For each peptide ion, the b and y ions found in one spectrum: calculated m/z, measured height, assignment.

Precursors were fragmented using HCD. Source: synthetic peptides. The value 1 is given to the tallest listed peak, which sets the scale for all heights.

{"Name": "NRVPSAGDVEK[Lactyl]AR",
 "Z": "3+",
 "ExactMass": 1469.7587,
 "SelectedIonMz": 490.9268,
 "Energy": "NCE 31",
 "masses": [175.119, 223.640, 234.140, 246.156, 271.151, 277.656, 288.161, 313.174, 337.695, 341.685, 370.220, 395.209, 446.272, 448.733, 551.280, 554.305, 575.315, 625.342, 674.383, 682.363, 789.410, 797.390, 846.432, 896.458, 917.469, 1004.501],
 "heights": [0.53, 0.04, 0.03, 0.14, 0.14, 0.01, 0.03, 0.07, 0.14, 0.07, 0.20, 0.03, 0.35, 0.05, 0.02, 0.22, 1.00, 0.11, 0.21, 0.12, 0.11, 0.55, 0.15, 0.05, 0.03, 0.01],
 "ion": ["y1", "y3 2+", "b4 2+", "y2", "b2", "b5 2+", "y4 2+", "b6 2+", "y5 2+", "b7 2+", "b3", "y6 2+", "y3", "b9 2+", "y10 2+", "b5", "y4", "b6", "y5", "b7", "y6", "b8", "y7", "b9", "y8", "y9"]}

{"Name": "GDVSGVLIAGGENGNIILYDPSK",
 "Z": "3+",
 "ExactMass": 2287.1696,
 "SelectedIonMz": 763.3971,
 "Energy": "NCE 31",
 "masses": [147.113, 166.102, 173.056, 234.145, 305.148, 331.198, 359.156, 416.178, 418.232, 446.225, 515.246, 560.306, 609.288, 628.330, 710.359, 722.372, 774.389, 812.451, 835.456, 1055.537, 1062.583, 1119.604, 1476.733],
 "heights": [0.20, 0.03, 0.04, 0.11, 0.02, 1.00, 0.07, 0.20, 0.02, 0.30, 0.17, 0.11, 0.25, 0.21, 0.02, 0.64, 0.08, 0.02, 0.43, 0.06, 0.04, 0.03, 0.07],
 "ion": ["y1", "y3 2+", "b2", "y2", "y5 2+", "y3", "b4", "b5", "y7 2+", "y4", "b6", "y10 2+", "y5", "b7", "y13 2+", "y6", "y15 2+", "b9", "y7", "b12", "y9", "y10", "y14"]}

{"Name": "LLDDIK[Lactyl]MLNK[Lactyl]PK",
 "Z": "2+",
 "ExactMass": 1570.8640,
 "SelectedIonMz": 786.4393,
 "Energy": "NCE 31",
 "masses": [147.113, 227.175, 244.166, 342.202, 385.718, 444.282, 457.229, 501.786, 558.325, 558.328, 570.313, 671.409, 802.449, 901.470, 1002.565, 1115.649, 1128.597, 1230.676, 1328.713, 1345.703, 1425.766, 1458.787],
 "heights": [0.68, 0.64, 0.84, 0.54, 0.01, 0.34, 1.00, 0.11, 0.38, 0.38, 0.19, 0.57, 0.82, 0.06, 0.79, 0.17, 0.02, 0.17, 0.11, 0.46, 0.01, 0.01],
 "ion": ["y1", "b2", "y2", "b3", "b6 2+", "y3", "b4", "y7 2+", "y4", "y8 2+", "b5", "y5", "y6", "b7", "y7", "y8", "b9", "y9", "b10", "y10", "b11", "y11"]}

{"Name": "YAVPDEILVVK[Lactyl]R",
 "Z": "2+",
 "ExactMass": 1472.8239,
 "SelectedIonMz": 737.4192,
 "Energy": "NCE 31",
 "masses": [235.108, 375.235, 474.303, 570.835, 573.372, 686.456, 799.540, 928.583, 1000.535, 1043.609, 1140.662, 1239.731],
 "heights": [1.00, 0.04, 0.24, 0.31, 0.28, 0.41, 0.12, 0.19, 0.07, 0.12, 0.86, 0.05],
 "ion": ["b2", "y2", "y3", "y9 2+", "y4", "y5", "y6", "y7", "b9", "y8", "y9", "y10"]}

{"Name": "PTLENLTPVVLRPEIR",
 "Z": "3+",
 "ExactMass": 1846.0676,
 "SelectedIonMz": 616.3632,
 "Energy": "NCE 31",
 "masses": [175.119, 199.108, 209.126, 288.203, 441.234, 514.298, 539.840, 555.277, 590.364, 646.906, 668.361, 670.399, 703.928, 768.449, 780.443, 824.991, 875.515, 882.552, 981.620, 1064.599, 1078.673],
 "heights": [0.73, 0.77, 0.04, 0.44, 0.23, 0.08, 0.15, 0.01, 0.44, 0.17, 0.03, 0.09, 0.40, 0.99, 0.02, 1.00, 0.89, 0.01, 0.01, 0.03, 0.04],
 "ion": ["y1", "b2", "y3 2+", "y2", "b4", "y4", "y9 2+", "b5", "y10 2+", "y11 2+", "b6", "y5", "y12 2+", "y13 2+", "b14 2+", "y14 2+", "y15 2+", "y7", "y8", "b10", "y9"]}

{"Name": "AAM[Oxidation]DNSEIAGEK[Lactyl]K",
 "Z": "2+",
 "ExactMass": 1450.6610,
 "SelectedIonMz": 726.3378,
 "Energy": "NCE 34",
 "masses": [143.081, 147.113, 290.117, 347.229, 405.144, 476.271, 533.293, 604.330, 717.414, 846.457, 933.489, 1047.532, 1162.559, 1309.594],
 "heights": [0.16, 0.30, 0.14, 0.72, 0.11, 0.09, 0.83, 1.00, 0.51, 0.28, 0.47, 0.23, 0.52, 0.06],
 "ion": ["b2", "y1", "b3", "y2", "b4", "y3", "y4", "y5", "y6", "y7", "y8", "y9", "y10", "y11"]}